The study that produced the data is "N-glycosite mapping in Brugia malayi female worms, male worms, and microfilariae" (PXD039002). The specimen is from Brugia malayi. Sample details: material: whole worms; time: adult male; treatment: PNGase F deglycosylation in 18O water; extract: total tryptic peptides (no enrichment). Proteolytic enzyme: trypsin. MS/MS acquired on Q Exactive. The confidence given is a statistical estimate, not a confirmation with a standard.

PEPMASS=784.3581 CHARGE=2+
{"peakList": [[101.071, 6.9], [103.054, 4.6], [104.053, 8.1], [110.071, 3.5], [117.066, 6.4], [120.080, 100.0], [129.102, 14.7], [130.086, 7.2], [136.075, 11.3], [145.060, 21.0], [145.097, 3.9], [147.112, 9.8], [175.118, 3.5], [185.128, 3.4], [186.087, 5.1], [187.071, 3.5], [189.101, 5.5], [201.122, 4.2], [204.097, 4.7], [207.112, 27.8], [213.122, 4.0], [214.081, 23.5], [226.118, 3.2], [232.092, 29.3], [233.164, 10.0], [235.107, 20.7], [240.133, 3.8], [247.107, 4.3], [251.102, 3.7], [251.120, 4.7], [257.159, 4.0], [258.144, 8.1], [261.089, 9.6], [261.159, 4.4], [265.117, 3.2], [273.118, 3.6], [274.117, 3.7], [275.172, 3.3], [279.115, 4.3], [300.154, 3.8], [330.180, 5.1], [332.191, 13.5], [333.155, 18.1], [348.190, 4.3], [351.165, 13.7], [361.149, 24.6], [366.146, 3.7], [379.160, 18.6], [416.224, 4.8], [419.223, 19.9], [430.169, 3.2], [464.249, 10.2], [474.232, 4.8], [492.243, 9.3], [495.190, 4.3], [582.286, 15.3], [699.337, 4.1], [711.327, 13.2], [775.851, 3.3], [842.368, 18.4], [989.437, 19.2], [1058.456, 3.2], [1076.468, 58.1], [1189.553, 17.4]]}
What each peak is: y1 +K 147.11, y2 +Q 275.17, y3 +G 332.19, y4 +S 419.22, y5 +Y 582.29, y6 +E 711.33, y7 +M 842.37, y8 +F 989.44, y9 +S 1076.47, y10 +I 1189.55, b2 +SG 145.06, b3 +S 232.09, b4 +F 379.16, b5 +I 492.24, y1-H2O 129.10, y1-NH3 130.09, y2-H2O 257.16, y2-NH3 258.14, y9-H2O 1058.46, b3-H2O 214.08, b4-H2O 361.15, b5-H2O 474.23, a2 117.07, a3 204.10, a4 351.17, a5 464.25, internal-GQ 186.09, internal-IS 201.12, internal-SF-CO 207.11, internal-FI-CO 233.16, internal-SF 235.11, internal-YS 251.10, internal-FM-CO 251.12, internal-ME 261.09, internal-FI 261.16, internal-SGQ 273.12, internal-FM 279.12, internal-SFI-H2O 330.18, internal-SFI 348.19, internal-SFM 366.15, internal-SFME 495.19, immonium Q 101.07, immonium M 104.05, immonium F 120.08, immonium Y 136.08
Possible sequences:
* SGSFISFMEYSGQK, probability 0.99
Chemical formula: C70H102N16O23S
Calculated mass: 1566.7024 Da
Share of listed intensity explained: 88%
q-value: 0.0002
Residues whose order the peaks leave open: S1-G2